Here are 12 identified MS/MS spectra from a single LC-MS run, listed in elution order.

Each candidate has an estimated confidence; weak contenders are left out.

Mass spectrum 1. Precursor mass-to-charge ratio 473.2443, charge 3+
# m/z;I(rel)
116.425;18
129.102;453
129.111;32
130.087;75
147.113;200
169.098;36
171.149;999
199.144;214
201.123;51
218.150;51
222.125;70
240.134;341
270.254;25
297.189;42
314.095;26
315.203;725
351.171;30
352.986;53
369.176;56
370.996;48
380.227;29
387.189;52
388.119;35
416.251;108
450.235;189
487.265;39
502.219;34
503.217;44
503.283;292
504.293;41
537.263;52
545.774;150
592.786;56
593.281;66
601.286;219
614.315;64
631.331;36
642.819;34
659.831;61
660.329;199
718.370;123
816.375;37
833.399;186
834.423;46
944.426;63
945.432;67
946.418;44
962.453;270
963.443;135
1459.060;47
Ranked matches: {"VVEKEDSQSTPAK": 0.99}
Protein match: Apoptosis facilitator Bcl-2-like protein 14 (BCL2L14, Q9BZR8)
Protein positions: 99-111
Taxon: Homo sapiens
Assigned peaks:
y1-H2O 129.102
y1-NH3 130.087
y1 147.113
int. PA 169.098
a2 171.149
b2 199.144
y2-NH3 201.123
y2 218.150
y3 315.203
int. EKE-H2O 369.176
int. EKE 387.189
y4 416.251
y5 503.283
y10-NH3^2 537.263
y10^2 545.774
y11-H2O^2 601.286
y6-NH3 614.315
y12^2 659.831
y7 718.370
y8-NH3 816.375
y8 833.399
y9-H2O 944.426
y9-H2O 13C 945.432

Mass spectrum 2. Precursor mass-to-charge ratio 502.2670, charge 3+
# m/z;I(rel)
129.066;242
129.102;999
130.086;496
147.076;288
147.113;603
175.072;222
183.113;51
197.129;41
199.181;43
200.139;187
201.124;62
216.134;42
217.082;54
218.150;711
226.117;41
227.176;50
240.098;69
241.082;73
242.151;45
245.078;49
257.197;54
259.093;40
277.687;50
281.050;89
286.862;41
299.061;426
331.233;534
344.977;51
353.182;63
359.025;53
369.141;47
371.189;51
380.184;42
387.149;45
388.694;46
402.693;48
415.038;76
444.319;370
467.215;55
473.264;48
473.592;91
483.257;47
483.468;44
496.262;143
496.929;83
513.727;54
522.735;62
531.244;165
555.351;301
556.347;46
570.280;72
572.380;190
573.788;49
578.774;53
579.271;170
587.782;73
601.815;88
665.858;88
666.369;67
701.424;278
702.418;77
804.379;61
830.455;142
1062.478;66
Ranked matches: {"SSKKDEEEQILAK": 0.99}
Protein match: Apoptosis facilitator Bcl-2-like protein 14 (BCL2L14, Q9BZR8)
Protein positions: 199-211
Taxon: Homo sapiens
Assigned peaks:
y1-H2O 129.102
y1-NH3 130.086
a2 147.076
y1 147.113
b2 175.072
int. IL-CO 199.181
y2-H2O 200.139
y2-NH3 201.124
b4^2 216.134
int. DE-CO 217.082
y2 218.150
int. IL 227.176
int. EE-H2O 241.082
int. QI 242.151
int. DE 245.078
int. KK 257.197
int. EE 259.093
y3 331.233
int. EEQ-H2O 369.141
int. EEQ 387.149
b7^2 402.693
y4 444.319
b8^2 467.215
parent-H2O^3 496.262
b9-NH3^2 522.735
b9^2 531.244
y5-NH3 555.351
y5 572.380
b10-H2O^2 578.774
b10-NH3^2 579.271
b10^2 587.782
y10^2 601.815
y11^2 665.858
y6 701.424
b7 804.379
y7 830.455

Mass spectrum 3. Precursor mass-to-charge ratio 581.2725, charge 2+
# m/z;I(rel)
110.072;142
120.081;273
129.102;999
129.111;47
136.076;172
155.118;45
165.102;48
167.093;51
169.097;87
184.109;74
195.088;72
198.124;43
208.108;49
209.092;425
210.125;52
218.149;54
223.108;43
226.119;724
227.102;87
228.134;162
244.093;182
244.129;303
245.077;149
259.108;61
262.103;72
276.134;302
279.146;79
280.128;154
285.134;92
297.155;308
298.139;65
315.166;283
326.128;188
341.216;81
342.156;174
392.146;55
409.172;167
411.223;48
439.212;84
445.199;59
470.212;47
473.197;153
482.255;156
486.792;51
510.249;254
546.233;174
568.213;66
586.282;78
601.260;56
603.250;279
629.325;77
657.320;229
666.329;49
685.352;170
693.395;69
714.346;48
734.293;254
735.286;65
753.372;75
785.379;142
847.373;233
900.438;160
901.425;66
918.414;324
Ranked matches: {"DKALMGHFQD": 0.99}
Protein match: Apoptosis facilitator Bcl-2-like protein 14 (BCL2L14, Q9BZR8)
Protein positions: 230-239
Taxon: Homo sapiens
Assigned peaks:
immonium H 110.072
immonium F 120.081
int. GH-CO 167.093
int. GH 195.088
b2-H2O 226.119
b2-NH3 227.102
y2-H2O 244.093
b2 244.129
y2-NH3 245.077
y2 262.103
int. FQ 276.134
int. HF 285.134
b3-H2O 297.155
b3-NH3 298.139
b3 315.166
int. MGH 326.128
int. GHF 342.156
y3-NH3 392.146
y3 409.172
b4-NH3 411.223
int. LMGH 439.212
int. GHFQ 470.212
int. MGHF 473.197
y4 546.233
y5 603.250
y6 734.293
b7 753.372
y7 847.373
b8 900.438
y8 918.414

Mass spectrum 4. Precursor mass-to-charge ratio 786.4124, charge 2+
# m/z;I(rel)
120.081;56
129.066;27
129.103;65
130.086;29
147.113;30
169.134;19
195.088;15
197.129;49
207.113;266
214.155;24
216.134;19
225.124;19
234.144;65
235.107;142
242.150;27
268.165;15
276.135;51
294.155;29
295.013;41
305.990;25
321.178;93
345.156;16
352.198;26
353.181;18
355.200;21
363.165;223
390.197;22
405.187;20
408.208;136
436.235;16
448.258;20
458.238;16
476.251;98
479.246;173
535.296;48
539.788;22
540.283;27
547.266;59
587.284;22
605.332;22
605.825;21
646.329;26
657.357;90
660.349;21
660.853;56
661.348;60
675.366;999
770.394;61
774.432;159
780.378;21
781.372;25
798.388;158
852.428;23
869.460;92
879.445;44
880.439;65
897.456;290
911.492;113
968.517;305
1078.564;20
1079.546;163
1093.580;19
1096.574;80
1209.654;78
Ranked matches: {"SFQLQGHVPVASSSK": 0.99}
Protein match: Apoptosis facilitator Bcl-2-like protein 14 (BCL2L14, Q9BZR8)
Protein positions: 187-201
Taxon: Homo sapiens
Assigned peaks:
immonium F 120.081
y1-H2O 129.103
y1-NH3 130.086
y1 147.113
int. VP-CO 169.134
int. GH 195.088
int. VP 197.129
a2 207.113
int. QL-CO 214.155
y2-H2O 216.134
y2 234.144
b2 235.107
int. QL 242.150
int. PVA 268.165
int. FQ 276.135
int. GHV 294.155
y3 321.178
b3-H2O 345.156
int. PVAS 355.200
b3 363.165
y4-H2O 390.197
y4 408.208
a4 448.258
b4-H2O 458.238
b4 476.251
y5 479.246
y11-H2O^2 539.788
y11-NH3^2 540.283
b5-NH3 587.284
y12^2 605.332
y7-H2O 657.357
y13-H2O^2 660.349
y13-NH3^2 660.853
y7 675.366
a7 770.394
y8 774.432
b7-H2O 780.378
b7 798.388
a8 869.460
b8-H2O 879.445
b8-NH3 880.439
b8 897.456
y9 911.492
y10 968.517
y11-H2O 1078.564
y11-NH3 1079.546
b10 1093.580
y11 1096.574
y12 1209.654

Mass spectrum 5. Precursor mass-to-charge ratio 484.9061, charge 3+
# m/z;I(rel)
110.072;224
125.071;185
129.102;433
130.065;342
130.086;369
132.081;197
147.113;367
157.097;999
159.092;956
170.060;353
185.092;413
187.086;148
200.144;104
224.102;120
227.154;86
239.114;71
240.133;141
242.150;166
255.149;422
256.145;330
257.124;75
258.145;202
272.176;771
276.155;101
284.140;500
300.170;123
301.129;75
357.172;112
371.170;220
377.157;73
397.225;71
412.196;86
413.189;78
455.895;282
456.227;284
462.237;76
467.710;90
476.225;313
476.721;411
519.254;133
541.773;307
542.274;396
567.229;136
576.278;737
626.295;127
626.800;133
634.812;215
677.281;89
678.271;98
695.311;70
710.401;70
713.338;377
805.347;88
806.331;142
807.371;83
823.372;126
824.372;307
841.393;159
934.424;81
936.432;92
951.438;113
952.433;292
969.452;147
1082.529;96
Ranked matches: {"SPWIQQHGGWEK": 0.99}
Protein match: Apoptosis facilitator Bcl-2-like protein 14 (BCL2L14, Q9BZR8)
Protein positions: 306-317
Taxon: Homo sapiens
Assigned peaks:
immonium H 110.072
y1-H2O 129.102
y1-NH3 130.086
y1 147.113
a2 157.097
immonium W 159.092
b2 185.092
int. IQ 242.150
int. PW-CO 256.145
int. QQ 257.124
y2-H2O 258.145
int. WI-CO 272.176
y2 276.155
int. PW 284.140
int. WI 300.170
int. GGW 301.129
y6^2 357.172
b3 371.170
int. PWI 397.225
y7-H2O^2 412.196
y11^3 455.895
y11^3 13C 456.227
y3 462.237
y8-H2O^2 476.225
y8-NH3^2 476.721
y4 519.254
y9^2 541.773
y9^2 13C 542.274
y5 576.278
y10-NH3^2 626.295
y10-NH3^2 13C 626.800
y10^2 634.812
y6 713.338
y7-NH3 824.372
y7 841.393
y8-H2O 951.438
y8-NH3 952.433
y8 969.452
y9 1082.529

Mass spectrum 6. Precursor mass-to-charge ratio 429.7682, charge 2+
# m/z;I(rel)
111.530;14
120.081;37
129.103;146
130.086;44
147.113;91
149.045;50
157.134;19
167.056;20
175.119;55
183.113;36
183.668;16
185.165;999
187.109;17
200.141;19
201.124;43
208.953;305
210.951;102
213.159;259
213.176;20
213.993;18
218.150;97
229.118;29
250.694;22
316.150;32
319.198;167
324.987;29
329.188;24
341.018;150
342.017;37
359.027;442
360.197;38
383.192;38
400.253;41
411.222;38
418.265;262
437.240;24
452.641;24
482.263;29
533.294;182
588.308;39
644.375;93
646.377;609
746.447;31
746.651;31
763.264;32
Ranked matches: {"LVIDVTAK": 0.99}
Protein match: Apoptosis facilitator Bcl-2-like protein 14 (BCL2L14, Q9BZR8)
Protein positions: 274-281
Taxon: Homo sapiens
Assigned peaks:
y1-H2O 129.103
y1-NH3 130.086
y1 147.113
a2 185.165
y2-H2O 200.141
y2-NH3 201.124
b2 213.159
y2 218.150
int. ID 229.118
int. DVT 316.150
y3 319.198
y4-H2O 400.253
y4 418.265
y5 533.294
y6 646.377

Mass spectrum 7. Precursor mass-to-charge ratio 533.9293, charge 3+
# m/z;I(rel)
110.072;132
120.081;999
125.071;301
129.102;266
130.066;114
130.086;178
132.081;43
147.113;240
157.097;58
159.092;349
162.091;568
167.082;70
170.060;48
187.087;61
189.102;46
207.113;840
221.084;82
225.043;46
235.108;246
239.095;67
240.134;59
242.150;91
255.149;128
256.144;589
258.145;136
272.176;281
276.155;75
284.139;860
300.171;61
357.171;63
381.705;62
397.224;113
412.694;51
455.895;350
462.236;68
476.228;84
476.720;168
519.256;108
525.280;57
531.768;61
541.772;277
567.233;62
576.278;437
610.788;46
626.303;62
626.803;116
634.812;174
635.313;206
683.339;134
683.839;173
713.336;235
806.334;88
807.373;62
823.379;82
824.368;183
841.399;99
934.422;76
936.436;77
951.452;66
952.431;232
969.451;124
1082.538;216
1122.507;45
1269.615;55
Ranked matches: {"FSPWIQQHGGWEK": 0.99}
Protein match: Apoptosis facilitator Bcl-2-like protein 14 (BCL2L14, Q9BZR8)
Protein positions: 305-317
Taxon: Homo sapiens
Assigned peaks:
immonium H 110.072
immonium F 120.081
y1-H2O 129.102
y2-NH3^2 130.066
y1-NH3 130.086
y1 147.113
immonium W 159.092
a2 207.113
b2 235.108
int. IQ 242.150
int. PW-CO 256.144
y2-H2O 258.145
int. WI-CO 272.176
y2 276.155
int. PW 284.139
int. WI 300.171
y6^2 357.171
int. PWI 397.224
y11^3 455.895
y3 462.236
y8-H2O^2 476.228
y8-NH3^2 476.720
y4 519.256
int. PWIQ 525.280
y9^2 541.772
y5 576.278
y10-NH3^2 626.303
y10^2 634.812
y10^2 13C 635.313
y11^2 683.339
y11^2 13C 683.839
y6 713.336
y7-H2O 823.379
y7-NH3 824.368
y7 841.399
y8-H2O 951.452
y8-NH3 952.431
y8 969.451
y9 1082.538

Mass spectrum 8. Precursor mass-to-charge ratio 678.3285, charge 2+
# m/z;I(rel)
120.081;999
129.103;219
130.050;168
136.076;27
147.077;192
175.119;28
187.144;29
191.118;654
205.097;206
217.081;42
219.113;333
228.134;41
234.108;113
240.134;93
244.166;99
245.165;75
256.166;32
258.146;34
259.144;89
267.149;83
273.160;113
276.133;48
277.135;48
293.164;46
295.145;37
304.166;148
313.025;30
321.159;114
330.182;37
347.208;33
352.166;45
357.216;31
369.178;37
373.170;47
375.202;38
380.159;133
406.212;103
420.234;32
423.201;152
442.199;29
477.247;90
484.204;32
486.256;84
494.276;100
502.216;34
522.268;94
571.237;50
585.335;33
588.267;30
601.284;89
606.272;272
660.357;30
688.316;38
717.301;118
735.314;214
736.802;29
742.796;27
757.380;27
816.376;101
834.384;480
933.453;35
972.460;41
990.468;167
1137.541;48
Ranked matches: {"AFFGVVEKEDSQ": 0.99}
Protein match: Apoptosis facilitator Bcl-2-like protein 14 (BCL2L14, Q9BZR8)
Protein positions: 95-106
Taxon: Homo sapiens
Assigned peaks:
immonium F 120.081
y1-NH3 130.050
y1 147.077
a2 191.118
int. FG 205.097
y2-NH3 217.081
b2 219.113
y2 234.108
int. EK-H2O 240.134
int. GVV 256.166
int. EK 258.146
int. FF-CO 267.149
int. FF 295.145
int. FGV 304.166
int. FFG 352.166
int. VEK 357.216
int. KED 373.170
b4 423.201
int. VEKE 486.256
a5 494.276
int. EKED 502.216
b5 522.268
y5-H2O 588.267
y5 606.272
y6-H2O 717.301
y6 735.314
y7-H2O 816.376
y7 834.384
y8 933.453
y9-H2O 972.460
y9 990.468
y10 1137.541

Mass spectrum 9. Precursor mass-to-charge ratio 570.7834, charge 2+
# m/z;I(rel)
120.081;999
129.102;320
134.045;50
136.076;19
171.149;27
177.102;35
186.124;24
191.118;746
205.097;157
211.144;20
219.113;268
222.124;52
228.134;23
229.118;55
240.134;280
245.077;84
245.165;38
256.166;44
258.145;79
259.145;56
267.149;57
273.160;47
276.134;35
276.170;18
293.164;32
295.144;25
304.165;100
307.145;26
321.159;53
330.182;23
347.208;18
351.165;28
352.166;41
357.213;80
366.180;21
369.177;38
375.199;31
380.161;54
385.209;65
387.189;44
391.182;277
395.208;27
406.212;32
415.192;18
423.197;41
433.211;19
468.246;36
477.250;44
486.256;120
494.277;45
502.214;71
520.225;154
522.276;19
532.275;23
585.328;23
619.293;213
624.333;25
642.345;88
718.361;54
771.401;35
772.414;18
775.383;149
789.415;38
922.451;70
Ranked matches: {"AFFGVVEKED": 0.99}
Protein match: Apoptosis facilitator Bcl-2-like protein 14 (BCL2L14, Q9BZR8)
Protein positions: 95-104
Taxon: Homo sapiens
Assigned peaks:
immonium F 120.081
y1 134.045
int. FG-CO 177.102
a2 191.118
int. FG 205.097
b2 219.113
int. VE 229.118
int. EK-H2O 240.134
y2-H2O 245.077
int. GVV 256.166
int. EK 258.145
int. FF-CO 267.149
int. FF 295.144
int. FGV 304.165
int. FFG 352.166
int. VEK 357.213
b3 366.180
int. EKE-H2O 369.177
int. GVVE 385.209
int. EKE 387.189
y3 391.182
int. VEKE 486.256
a5 494.277
y4-H2O 502.214
y4 520.225
b5 522.276
y5 619.293
y6 718.361
y7 775.383
y8 922.451

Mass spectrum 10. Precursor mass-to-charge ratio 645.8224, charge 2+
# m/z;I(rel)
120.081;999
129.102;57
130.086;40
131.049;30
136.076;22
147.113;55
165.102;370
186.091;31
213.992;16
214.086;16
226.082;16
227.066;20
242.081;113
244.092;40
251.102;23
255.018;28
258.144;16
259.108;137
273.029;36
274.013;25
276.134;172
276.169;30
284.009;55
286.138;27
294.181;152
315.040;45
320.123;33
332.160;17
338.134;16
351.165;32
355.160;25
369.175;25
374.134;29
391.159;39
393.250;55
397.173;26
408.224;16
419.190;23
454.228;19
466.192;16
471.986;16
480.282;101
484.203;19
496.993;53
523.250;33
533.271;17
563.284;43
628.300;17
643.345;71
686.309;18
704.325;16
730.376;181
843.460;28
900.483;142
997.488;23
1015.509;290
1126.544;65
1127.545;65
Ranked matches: {"FQDGLSYSVFK": 0.99}
Protein match: Apoptosis facilitator Bcl-2-like protein 14 (BCL2L14, Q9BZR8)
Protein positions: 237-247
Taxon: Homo sapiens
Assigned peaks:
immonium F 120.081
y1-H2O 129.102
y1-NH3 130.086
immonium Y 136.076
y1 147.113
int. QD 244.092
int. SY 251.102
int. GLS 258.144
b2-NH3 259.108
b2 276.134
y2-H2O 276.169
int. DGL 286.138
y2 294.181
int. SYS-H2O 320.123
int. SYS 338.134
b3-NH3 374.134
b3 391.159
y3 393.250
y4 480.282
y10-H2O^2 563.284
y5 643.345
y6 730.376
y7 843.460
y8 900.483
y9 1015.509
y10-NH3 1126.544
y10-NH3 13C 1127.545

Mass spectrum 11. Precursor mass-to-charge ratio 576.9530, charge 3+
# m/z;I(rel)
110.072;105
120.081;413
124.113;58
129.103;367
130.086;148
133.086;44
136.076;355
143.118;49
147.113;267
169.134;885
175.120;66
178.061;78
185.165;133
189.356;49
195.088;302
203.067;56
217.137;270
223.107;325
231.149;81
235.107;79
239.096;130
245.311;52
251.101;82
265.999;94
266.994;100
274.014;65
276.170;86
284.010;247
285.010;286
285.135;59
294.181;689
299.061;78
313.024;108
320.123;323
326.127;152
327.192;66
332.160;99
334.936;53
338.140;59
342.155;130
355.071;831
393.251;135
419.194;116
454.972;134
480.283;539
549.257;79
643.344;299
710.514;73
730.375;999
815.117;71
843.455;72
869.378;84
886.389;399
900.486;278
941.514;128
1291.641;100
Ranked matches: {"LMGHFQDGLSYSVFK": 0.99}
Protein match: Apoptosis facilitator Bcl-2-like protein 14 (BCL2L14, Q9BZR8)
Protein positions: 233-247
Taxon: Homo sapiens
Assigned peaks:
immonium H 110.072
immonium F 120.081
y1-H2O 129.103
y1-NH3 130.086
immonium Y 136.076
y1 147.113
int. GH 195.088
a2 217.137
int. SY-CO 223.107
int. SY 251.101
y2-H2O 276.170
int. HF 285.135
y2 294.181
int. MGH 326.127
int. GHF 342.155
y3 393.251
y4 480.283
y5 643.344
y6 730.375
y7 843.455
b8 886.389
y8 900.486

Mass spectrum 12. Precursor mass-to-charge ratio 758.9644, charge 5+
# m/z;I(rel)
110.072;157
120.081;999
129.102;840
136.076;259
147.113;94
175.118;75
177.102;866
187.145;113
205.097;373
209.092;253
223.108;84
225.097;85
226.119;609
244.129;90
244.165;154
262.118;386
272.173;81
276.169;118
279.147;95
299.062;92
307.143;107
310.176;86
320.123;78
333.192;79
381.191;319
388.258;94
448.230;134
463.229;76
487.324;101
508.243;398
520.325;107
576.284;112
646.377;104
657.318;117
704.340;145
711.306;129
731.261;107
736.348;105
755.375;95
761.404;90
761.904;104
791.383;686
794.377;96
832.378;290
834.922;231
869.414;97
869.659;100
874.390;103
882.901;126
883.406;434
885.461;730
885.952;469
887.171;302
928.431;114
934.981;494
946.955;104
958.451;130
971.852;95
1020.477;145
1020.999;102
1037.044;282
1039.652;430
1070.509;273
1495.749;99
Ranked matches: {"VEKEDSQSTPAKVSAQGQRTLEYQDSHSQQWSR": 0.90}
Protein match: Apoptosis facilitator Bcl-2-like protein 14 (BCL2L14, Q9BZR8)
Protein positions: 100-132
Taxon: Homo sapiens
Assigned peaks:
immonium H 110.072
immonium Y 136.076
y1 175.118
y3 448.230
y8^2 508.243
y4 576.284
y5 704.340
y11^2 711.306
parent-H2O^5 755.375
y6 791.383
y13^2 832.378
b16-NH3^2 834.922
y14-NH3^2 874.390
y14^2 882.901
y7 928.431

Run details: Sampled organism(s): Homo sapiens. Fragmentation used: HCD.